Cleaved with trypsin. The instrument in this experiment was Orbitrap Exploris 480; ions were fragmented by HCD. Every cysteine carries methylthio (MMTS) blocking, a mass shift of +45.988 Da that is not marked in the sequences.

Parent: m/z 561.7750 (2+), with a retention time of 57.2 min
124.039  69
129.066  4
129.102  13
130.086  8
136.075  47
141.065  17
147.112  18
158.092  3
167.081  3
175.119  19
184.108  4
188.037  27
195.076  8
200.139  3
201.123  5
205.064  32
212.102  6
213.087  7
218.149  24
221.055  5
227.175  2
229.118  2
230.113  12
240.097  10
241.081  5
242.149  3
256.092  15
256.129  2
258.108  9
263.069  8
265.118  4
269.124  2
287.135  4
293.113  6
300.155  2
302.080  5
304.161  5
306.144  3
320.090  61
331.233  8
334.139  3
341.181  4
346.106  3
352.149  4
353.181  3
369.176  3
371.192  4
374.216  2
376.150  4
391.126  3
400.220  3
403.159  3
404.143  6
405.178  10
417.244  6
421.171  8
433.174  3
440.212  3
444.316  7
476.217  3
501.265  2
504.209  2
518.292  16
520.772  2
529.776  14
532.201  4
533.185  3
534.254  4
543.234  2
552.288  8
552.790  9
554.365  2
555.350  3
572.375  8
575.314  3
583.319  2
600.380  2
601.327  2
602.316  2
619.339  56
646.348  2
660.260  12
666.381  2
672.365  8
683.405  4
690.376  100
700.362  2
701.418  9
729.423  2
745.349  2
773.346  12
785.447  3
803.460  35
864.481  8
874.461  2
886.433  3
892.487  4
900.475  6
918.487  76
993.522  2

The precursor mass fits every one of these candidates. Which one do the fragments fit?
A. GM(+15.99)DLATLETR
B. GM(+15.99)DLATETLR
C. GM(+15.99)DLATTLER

Answer: C (GM(+15.99)DLATTLER).

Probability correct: 99%
Assigned peaks: 175.119 = y1, 304.161 = y2, 417.244 = y3, 518.292 = y4, 619.339 = y5, 690.376 = y6, 803.460 = y7, 918.487 = y8, 205.064 = b2, 320.090 = b3, 433.174 = b4, 504.209 = b5, 158.092 = y1-NH3, 287.135 = y2-NH3, 400.220 = y3-NH3, 501.265 = y4-NH3, 601.327 = y5-H2O, 602.316 = y5-NH3, 672.365 = y6-H2O, 785.447 = y7-H2O, 900.475 = y8-H2O, 141.065 = b2-CH4SO, 256.092 = b3-CH4SO, 302.080 = b3-H2O, 369.176 = b4-CH4SO, 440.212 = b5-CH4SO, 405.178 = a4, 476.217 = a5, 529.776 = p-CH4SO^2, 201.123 = DL-CO internal, 229.118 = DL internal, 263.069 = M(+15.99)D internal, 300.155 = DLA internal, 376.150 = M(+15.99)DL internal
Another precursor seems to contribute: QEYEQLIAK, 2+, precursor 561.29. Ions: 147.112 = y1, 218.149 = y2, 258.108 = b2, 331.233 = y3, 421.171 = b3, 444.316 = y4, 572.375 = y5, 701.418 = y6, 864.481 = y7, 993.522 = y8